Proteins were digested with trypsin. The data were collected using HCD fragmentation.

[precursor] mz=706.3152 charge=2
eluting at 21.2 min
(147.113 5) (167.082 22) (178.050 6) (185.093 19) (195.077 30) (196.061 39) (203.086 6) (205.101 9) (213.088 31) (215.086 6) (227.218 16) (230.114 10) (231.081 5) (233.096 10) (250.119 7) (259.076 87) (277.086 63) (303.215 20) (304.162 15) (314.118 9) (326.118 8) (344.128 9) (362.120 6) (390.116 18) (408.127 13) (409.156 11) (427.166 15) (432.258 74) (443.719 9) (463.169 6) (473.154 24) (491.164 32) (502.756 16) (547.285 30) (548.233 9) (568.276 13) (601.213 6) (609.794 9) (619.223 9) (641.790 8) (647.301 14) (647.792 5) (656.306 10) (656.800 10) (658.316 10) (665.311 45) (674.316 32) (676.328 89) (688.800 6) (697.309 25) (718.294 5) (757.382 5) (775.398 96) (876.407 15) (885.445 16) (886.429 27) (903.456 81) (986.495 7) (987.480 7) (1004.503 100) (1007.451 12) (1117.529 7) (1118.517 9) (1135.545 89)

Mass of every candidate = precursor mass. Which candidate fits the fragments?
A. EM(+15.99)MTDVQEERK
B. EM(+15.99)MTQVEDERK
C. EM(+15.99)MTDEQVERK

B = EM(+15.99)MTQVEDERK.

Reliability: almost certain
What each peak is: 147.11 y1 | 205.10 internal MT-CO | 213.09 b2-CH4SO | 215.09 internal MT-H2O | 230.11 internal TQ | 233.10 internal MT | 259.08 b2-H2O | 277.09 b2 | 303.22 y2 | 344.13 b3-CH4SO | 390.12 b3-H2O | 408.13 b3 | 432.26 y3 | 443.72 y7-NH3^2 | 491.16 b4-H2O | 502.76 y8^2 | 547.29 y4 | 568.28 y9^2 | 609.79 y10-CH4SO^2 | 619.22 b5-H2O | 641.79 y10^2 | 658.32 y5-H2O | 674.32 p-CH4SO^2 | 676.33 y5 | 697.31 p-H2O^2 | 718.29 b6-H2O | 757.38 y6-H2O | 775.40 y6 | 885.45 y7-H2O | 886.43 y7-NH3 | 903.46 y7 | 986.50 y8-H2O | 987.48 y8-NH3 | 1004.50 y8 | 1117.53 y9-H2O | 1118.52 y9-NH3 | 1135.55 y9